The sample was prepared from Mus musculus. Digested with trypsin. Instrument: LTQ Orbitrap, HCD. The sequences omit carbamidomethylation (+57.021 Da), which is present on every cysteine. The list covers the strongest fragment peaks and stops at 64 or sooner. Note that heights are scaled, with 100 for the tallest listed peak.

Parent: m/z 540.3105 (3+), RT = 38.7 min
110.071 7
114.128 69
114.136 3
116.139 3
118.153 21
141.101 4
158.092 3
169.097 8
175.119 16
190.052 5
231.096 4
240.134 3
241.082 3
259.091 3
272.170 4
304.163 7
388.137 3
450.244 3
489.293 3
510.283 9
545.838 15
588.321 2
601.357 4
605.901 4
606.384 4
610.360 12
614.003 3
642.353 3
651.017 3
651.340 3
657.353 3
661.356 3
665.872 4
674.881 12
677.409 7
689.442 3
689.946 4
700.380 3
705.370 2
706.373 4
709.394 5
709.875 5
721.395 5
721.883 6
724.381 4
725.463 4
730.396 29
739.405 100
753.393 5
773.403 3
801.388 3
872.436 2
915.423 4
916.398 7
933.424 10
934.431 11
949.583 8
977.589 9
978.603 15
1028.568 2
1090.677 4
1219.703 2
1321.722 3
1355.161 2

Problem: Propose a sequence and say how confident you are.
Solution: (+28.03)-IEEELGSK(+28.03)AK(+28.03)FAGR 90%

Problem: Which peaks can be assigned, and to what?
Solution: y1 at 175.119, y4 at 450.244, y6 at 677.409, y9 at 977.589, y9++ at 489.293, y10 at 1090.677, y10++ at 545.838, y11 at 1219.703, y11++ at 610.360, y12++ at 674.881, y13++ at 739.405, y1-NH3 at 158.092, y11-H2O++ at 601.357, y12-H2O++ at 665.872, y13-H2O++ at 730.396, a1 at 114.128, int EE-CO at 231.096, int EE-H2O at 241.082, int EE at 259.091, int EEE at 388.137